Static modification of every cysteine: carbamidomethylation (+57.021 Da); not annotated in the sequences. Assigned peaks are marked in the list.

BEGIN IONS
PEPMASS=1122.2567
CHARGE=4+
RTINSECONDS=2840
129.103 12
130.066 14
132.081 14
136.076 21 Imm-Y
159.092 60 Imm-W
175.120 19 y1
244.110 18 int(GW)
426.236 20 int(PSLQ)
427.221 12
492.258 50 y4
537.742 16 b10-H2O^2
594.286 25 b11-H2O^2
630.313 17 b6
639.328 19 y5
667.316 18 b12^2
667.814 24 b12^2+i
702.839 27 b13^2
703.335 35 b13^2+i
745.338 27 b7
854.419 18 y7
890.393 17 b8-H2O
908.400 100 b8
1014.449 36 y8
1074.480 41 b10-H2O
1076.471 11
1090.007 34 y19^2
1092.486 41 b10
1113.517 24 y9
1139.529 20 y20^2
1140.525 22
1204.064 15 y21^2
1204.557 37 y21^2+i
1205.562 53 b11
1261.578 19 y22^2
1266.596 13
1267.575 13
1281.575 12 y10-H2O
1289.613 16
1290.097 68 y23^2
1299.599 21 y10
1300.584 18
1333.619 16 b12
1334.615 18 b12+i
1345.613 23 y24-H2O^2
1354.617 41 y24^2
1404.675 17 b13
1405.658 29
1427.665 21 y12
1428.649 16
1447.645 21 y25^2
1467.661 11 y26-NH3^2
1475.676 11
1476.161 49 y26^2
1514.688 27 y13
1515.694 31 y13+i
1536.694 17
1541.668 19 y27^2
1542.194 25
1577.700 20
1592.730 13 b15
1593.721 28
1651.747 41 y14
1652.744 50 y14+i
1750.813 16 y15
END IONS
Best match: KGELSDDYPSLQAMGWEGN(+0.98)EVGSFHVHSGAWVCSQFPGYR 0.95
Formula: C199H281N53O63S2 | Protein match: Beta-crystallin A4 (CRYBA4, P53673) | Residues: 119-158 | Species: Homo sapiens | Measured neutral mass: 4484.998 Da | Stretches of unproven order: K1-D6, P9-S10, G22-H25, G29-A30, S34-Q35, P37-Y39

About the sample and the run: Sample organism: Homo sapiens. Sample conditions: material: lens fiber cells; extract: urea-insoluble fraction; lens region: outer nucleus. Cleaved with trypsin. Peptides were fragmented with HCD and the spectra were recorded on Q Exactive.